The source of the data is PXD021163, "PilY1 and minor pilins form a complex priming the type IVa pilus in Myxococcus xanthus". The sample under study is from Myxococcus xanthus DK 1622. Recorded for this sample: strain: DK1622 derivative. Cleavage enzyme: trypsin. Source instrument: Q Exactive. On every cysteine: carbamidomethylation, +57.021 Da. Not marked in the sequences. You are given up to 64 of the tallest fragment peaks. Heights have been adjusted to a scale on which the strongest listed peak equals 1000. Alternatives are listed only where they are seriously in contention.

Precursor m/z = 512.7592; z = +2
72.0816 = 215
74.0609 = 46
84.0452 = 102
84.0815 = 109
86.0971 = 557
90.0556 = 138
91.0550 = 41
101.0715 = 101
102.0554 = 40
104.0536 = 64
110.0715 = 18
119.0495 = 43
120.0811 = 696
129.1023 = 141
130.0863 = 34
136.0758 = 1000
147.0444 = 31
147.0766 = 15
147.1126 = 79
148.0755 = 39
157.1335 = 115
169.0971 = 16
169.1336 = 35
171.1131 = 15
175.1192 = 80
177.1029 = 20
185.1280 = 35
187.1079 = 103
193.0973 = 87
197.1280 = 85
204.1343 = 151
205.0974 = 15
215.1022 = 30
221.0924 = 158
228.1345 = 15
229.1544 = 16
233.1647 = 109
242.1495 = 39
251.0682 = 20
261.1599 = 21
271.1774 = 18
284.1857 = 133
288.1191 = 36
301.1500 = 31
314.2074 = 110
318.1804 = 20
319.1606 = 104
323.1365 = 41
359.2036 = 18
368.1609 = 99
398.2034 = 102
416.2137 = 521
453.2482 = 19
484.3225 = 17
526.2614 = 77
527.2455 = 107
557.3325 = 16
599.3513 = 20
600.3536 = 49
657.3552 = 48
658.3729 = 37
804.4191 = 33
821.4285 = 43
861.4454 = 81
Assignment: YGFIQPDGK
Reliability: secure, 99%
Mods: none; Molecular formula: C48H69N11O14; Calculated monoisotopic mass: 1023.5025 Da; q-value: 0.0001; Species: Myxococcus xanthus
Fragment assignments: 147.1126 [y1] | 204.1343 [y2] | 319.1606 [y3] | 416.2137 [y4] | 657.3552 [y6] | 804.4191 [y7] | 861.4454 [y8] | 221.0924 [b2] | 368.1609 [b3] | 129.1023 [y1-18] | 130.0863 [y1-17] | 187.1079 [y2-17] | 301.1500 [y3-18] | 398.2034 [y4-18] | 526.2614 [y5-18] | 527.2455 [y5-17] | 193.0973 [a2] | 177.1029 [GF-28 internal] | 205.0974 [GF internal] | 233.1647 [FI-28 internal] | 242.1495 [IQ internal] | 261.1599 [FI internal] | 318.1804 [GFI internal] | 84.0452 [imm(Q-17)] | 84.0815 [imm(K-17)] | 86.0971 [imm(L/I)] | 101.0715 [imm(Q)] | 120.0811 [imm(F)] | 136.0758 [imm(Y)]